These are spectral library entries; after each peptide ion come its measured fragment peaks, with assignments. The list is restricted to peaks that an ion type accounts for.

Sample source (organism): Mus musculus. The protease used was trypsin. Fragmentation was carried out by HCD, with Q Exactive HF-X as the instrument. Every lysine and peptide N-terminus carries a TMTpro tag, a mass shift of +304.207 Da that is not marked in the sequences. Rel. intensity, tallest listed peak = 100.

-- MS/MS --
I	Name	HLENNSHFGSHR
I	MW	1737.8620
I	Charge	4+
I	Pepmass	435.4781
#m/z;int;annotation
110.073;100;imm H
112.088;3;imm R-17
120.082;27;imm F
158.094;6;y1-17
175.121;28;y1
197.105;3;int SH-28
215.141;4;int LE-28
221.643;16;b1^2+
225.101;4;int SH
229.095;2;int NN
243.137;3;int LE
278.185;3;b2^2+
295.155;3;y2-17
302.158;2;y5^2+
305.217;14;intact tag
312.181;3;y2
342.707;8;b3^2+
370.687;4;y6^2+
399.215;4;y3
399.730;9;b4^2+
414.282;11;a1
438.226;2;y4-18
439.209;3;y4-17
442.278;36;b1
448.239;2;b5-17^2+
456.235;29;y4
456.750;8;b5^2+
491.261;4;b6-18^2+
500.267;4;b6^2+
519.734;2;y9-17^2+
528.246;2;y9^2+
555.362;6;b2
586.277;2;y5-17
603.305;30;y5
684.405;4;b3
740.364;4;y6
827.395;3;y7
Reliability: 0.99